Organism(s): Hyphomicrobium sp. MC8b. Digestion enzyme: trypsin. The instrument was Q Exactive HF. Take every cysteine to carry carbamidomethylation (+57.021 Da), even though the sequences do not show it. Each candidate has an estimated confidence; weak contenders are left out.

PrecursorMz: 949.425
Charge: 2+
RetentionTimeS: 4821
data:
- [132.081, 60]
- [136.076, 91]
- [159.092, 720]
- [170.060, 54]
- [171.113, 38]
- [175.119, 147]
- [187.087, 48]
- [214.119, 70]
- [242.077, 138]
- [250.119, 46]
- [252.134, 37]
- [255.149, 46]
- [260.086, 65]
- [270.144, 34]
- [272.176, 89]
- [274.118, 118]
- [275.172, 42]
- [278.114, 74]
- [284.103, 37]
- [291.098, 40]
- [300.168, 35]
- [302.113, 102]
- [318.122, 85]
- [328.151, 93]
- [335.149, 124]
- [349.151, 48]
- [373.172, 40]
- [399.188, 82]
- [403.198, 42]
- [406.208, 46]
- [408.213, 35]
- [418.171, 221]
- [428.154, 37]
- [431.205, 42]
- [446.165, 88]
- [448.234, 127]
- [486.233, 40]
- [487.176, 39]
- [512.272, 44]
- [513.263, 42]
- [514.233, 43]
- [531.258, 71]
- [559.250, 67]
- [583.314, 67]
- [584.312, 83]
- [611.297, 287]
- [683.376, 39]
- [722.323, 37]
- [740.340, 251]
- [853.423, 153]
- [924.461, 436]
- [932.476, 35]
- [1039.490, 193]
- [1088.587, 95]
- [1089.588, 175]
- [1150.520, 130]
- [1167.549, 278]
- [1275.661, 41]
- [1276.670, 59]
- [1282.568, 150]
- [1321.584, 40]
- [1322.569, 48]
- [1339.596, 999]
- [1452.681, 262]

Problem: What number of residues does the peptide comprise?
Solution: Number of residues: 16.

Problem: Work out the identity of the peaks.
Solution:
136.08  imm(Y)
159.09  imm(W)
171.11  int(LG)
175.12  y1
242.08  b3-18
260.09  b3
272.18  int(WL-28)
274.12  int(DW-28)
300.17  int(WL)
302.11  int(DW)
318.12  y2-17
335.15  y2
418.17  a4
428.15  b4-18
431.21  y3-17
446.17  b4
448.23  y3
531.26  a5
559.25  b5
611.30  y4
722.32  y5-18
740.34  y5
853.42  y6
924.46  y7
1039.49  y8
1150.52  y9-17
1167.55  y9
1282.57  y10
1321.58  y11-18
1322.57  y11-17
1339.60  y11
1452.68  y12

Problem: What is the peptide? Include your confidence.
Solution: GSDWLGDQDAIEYLCR
Probability correct: 0.99

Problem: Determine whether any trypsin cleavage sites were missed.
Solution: No, none.

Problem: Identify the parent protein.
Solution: Succinate dehydrogenase flavoprotein subunit (SAMN04488557_3287, A0A1I7NSN5, Hyphomicrobium facile), residues 96 to 111 (not unique: other genes encoding it, 1).

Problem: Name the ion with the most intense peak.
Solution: Assignment for m/z 1339.596: y11, i.e. the last 11 residues (GDQDAIEYLCR), charge 1+.

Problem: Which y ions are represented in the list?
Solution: y1, y2, y3, y4, y5, y6, y7, y8, y9, y10, y11 and y12.